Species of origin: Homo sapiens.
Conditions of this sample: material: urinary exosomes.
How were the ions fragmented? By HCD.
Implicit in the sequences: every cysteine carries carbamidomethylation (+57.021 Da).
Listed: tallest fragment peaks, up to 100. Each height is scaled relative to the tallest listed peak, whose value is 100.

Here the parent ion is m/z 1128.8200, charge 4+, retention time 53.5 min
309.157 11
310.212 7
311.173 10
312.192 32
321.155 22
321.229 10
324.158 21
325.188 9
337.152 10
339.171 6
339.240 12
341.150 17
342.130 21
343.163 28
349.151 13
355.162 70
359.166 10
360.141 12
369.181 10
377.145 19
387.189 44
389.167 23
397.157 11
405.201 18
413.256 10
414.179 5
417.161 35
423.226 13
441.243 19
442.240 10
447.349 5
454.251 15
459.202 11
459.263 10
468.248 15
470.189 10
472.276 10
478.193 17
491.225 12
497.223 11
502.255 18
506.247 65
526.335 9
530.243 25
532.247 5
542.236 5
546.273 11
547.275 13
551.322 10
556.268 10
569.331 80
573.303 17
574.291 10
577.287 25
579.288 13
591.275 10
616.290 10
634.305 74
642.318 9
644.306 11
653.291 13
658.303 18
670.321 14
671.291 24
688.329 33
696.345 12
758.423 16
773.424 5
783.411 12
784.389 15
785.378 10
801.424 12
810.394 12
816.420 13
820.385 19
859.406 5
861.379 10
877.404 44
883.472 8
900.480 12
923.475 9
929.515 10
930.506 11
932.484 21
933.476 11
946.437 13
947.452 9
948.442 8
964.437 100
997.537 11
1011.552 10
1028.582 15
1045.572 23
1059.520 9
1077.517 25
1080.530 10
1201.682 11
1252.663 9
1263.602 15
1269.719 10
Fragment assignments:
m/z 405.201: y3 +EEK
m/z 506.247: y4 +T
m/z 577.287: y5 +A
m/z 634.305: y6 +G
m/z 820.385: y7 +W
m/z 877.404: y8 +G
m/z 964.437: y9 +S
m/z 1077.517: y10 +I
m/z 1263.602: y11 +W
m/z 387.189: y3-H2O
m/z 616.290: y6-H2O
m/z 946.437: y9-H2O
m/z 1059.520: y10-H2O
m/z 551.322: b5-NH3
m/z 309.157: internal-PNP
m/z 312.192: internal-PLT
m/z 325.188: internal-LPN
m/z 337.152: internal-QPE-H2O
m/z 339.240: internal-KPL
m/z 342.130: internal-TEE-H2O
m/z 343.163: internal-NDL
m/z 355.162: internal-QPE
m/z 360.141: internal-TEE
m/z 377.145: internal-FND
m/z 417.161: internal-PGMM
m/z 459.263: internal-PLTF
m/z 468.248: internal-LQPE
m/z 478.193: internal-TFND
m/z 573.303: internal-PLTFN
m/z 658.303: internal-PGMMLQ
m/z 688.329: internal-PLTFND
ID: QKPLTFNDLVKPVCLPNPGMMLQPEQLCWISGWGATEEK, toss-up, 60%; anything else, toss-up, 40%